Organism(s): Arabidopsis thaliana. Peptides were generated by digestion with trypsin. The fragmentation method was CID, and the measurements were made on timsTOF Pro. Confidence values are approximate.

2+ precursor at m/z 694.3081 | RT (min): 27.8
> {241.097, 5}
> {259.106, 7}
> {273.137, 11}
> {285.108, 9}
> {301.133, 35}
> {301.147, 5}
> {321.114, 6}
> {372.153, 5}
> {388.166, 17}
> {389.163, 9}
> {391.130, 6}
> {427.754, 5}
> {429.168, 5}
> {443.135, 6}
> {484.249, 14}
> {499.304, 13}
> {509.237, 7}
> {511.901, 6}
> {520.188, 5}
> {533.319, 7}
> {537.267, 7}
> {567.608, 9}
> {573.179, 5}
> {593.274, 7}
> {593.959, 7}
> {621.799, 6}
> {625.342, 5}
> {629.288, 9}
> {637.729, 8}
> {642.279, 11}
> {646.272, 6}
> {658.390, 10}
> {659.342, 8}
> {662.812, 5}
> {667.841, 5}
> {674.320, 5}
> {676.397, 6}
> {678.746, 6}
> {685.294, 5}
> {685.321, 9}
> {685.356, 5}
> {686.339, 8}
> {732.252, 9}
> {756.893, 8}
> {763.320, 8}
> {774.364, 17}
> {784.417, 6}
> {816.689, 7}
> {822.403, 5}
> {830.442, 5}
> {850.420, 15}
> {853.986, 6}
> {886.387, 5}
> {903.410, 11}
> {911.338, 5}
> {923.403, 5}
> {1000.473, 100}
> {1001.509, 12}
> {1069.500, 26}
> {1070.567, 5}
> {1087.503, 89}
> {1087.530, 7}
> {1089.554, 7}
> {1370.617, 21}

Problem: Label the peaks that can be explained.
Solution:
* 499.30 = y5
* 659.34 = y6 +C[Carbamidomethyl]
* 774.36 = y7 +D
* 903.41 = y8 +E
* 1000.47 = y9 +P
* 1087.50 = y10 +S
* 301.13 = b2 +NW
* 388.17 = b3 +S
* 886.39 = y8-NH3
* 273.14 = a2
* 429.17 = int(SPED)

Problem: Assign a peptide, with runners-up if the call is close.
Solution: NWSPEDC[Carbamidomethyl]GPAVR (almost certain, 99%)

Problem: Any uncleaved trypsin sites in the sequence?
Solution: None were missed.

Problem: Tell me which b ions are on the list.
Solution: b2 and b3.